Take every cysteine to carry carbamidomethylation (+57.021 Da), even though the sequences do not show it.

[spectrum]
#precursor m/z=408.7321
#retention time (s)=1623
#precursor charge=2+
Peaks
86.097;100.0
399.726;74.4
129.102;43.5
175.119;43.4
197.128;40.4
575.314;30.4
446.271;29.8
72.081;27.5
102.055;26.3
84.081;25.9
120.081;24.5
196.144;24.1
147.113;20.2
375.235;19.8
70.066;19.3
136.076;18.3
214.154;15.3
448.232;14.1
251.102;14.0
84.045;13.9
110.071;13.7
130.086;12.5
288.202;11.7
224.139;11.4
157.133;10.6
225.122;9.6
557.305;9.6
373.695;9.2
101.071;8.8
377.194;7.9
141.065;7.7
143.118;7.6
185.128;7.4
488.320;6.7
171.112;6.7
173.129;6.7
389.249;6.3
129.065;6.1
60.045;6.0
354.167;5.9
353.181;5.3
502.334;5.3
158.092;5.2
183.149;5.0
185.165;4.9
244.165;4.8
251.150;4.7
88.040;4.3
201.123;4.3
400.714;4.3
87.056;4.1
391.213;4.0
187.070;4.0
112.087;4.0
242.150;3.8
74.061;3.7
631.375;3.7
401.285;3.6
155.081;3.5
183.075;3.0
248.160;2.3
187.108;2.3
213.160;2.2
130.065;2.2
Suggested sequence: QLEASLR
Conf.: very high
Mods: none
Calculated monoisotopic mass: 815.4501 Da
Mass error: -0.6 ppm
Backbone bonds with an ion: 5 of 6
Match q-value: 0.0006
Protein match: Cullin-5 (A0A7M7Q9J5)
Residues: 107-113
Precursor neutral mass: 815.450 Da
Peak annotations: 86.097 (imm(L/I)), 399.726 (parent-H2O(2+)), 175.119 (y1), 575.314 (y5), 446.271 (y4), 102.055 (imm(E)), 375.235 (y3), 214.154 (a2), 84.045 (imm(E-H2O)), 288.202 (y2), 224.139 (b2-H2O), 225.122 (b2-NH3), 557.305 (y5-H2O), 101.071 (a1), 173.129 (int(SL-CO)), 60.045 (imm(S)), 354.167 (b3-NH3), 353.181 (b3-H2O), 158.092 (y1-NH3), 201.123 (int(SL)), 112.087 (imm(R-NH3)), 242.150 (b2)

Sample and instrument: Sample origin: Nasonia vitripennis. Protein cleavage by trypsin. Mass spectrometer: Q Exactive HF.